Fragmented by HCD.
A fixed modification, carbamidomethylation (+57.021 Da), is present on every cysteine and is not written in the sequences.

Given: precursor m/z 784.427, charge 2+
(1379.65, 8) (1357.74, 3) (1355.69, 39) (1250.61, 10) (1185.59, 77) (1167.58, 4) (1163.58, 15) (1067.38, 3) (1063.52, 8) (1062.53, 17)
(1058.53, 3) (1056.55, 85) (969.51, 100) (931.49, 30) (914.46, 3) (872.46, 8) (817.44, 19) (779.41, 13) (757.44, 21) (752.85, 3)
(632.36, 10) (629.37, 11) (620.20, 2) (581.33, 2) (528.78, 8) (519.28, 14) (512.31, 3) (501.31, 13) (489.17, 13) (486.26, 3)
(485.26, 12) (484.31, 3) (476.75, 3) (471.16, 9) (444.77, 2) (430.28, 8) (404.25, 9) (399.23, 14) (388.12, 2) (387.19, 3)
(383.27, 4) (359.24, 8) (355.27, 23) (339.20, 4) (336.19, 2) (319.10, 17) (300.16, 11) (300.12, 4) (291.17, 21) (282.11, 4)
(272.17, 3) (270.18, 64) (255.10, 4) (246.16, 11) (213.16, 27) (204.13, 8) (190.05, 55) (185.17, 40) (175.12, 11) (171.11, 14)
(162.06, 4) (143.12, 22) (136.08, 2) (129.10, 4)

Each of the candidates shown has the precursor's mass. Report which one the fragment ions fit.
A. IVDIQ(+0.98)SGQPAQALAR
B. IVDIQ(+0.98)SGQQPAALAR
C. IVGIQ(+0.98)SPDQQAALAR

Answer: C (IVGIQ(+0.98)SPDQQAALAR).

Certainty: very strong, 99%
Assigned peaks:
internal-GI-CO 143.12
internal-GI 171.11
y1 175.12
a2 185.17
b2 213.16
y2 246.16
b3 270.18
internal-SPD-H2O 282.11
internal-SPD 300.12
internal-GIQ(+0.98) 300.16
a4 355.27
y3 359.24
b4 383.27
internal-GIQ(+0.98)S 387.19
internal-VGIQ(+0.98) 399.23
y4 430.28
y9-NH3(2+) 476.75
a5 484.31
y9(2+) 485.26
y5 501.31
b5 512.31
y10(2+) 528.78
b6-H2O 581.33
y6 629.37
y7 757.44
y8 872.46
y9 969.51
y10 1056.55
y11-H2O 1167.58
y11 1185.59
y13 1355.69